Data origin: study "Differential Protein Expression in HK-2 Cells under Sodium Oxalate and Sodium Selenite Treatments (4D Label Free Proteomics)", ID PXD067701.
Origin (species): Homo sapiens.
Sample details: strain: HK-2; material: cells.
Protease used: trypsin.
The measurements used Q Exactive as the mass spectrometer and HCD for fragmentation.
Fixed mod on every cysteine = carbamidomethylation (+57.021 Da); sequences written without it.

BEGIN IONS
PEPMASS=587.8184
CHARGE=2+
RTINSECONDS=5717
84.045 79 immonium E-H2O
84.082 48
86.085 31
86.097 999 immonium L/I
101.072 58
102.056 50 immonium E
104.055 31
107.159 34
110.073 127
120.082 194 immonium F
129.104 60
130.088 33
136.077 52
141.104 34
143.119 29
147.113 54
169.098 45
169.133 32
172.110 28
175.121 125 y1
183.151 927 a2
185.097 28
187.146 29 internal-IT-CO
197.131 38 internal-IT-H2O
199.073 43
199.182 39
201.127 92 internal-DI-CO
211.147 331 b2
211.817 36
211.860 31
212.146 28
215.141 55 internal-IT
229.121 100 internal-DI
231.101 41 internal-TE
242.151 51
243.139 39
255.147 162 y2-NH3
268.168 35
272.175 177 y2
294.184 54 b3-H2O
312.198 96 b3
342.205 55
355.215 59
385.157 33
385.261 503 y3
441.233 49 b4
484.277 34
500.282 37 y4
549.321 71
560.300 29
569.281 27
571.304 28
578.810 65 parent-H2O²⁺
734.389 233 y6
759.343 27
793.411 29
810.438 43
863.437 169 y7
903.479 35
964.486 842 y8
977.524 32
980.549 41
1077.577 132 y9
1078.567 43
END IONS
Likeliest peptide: PITEFSDIPR (high)
Mods: none; Chemical formula: C53H83N13O17; Theoretical neutral mass: 1173.6030 Da; Error: +16.4 ppm; Cleavages seen: 8 of 9; Species: Homo sapiens; Observed mass: 1173.622 Da; Cleavage: one end was not made by the enzyme; Stretches of unproven order: F5-S6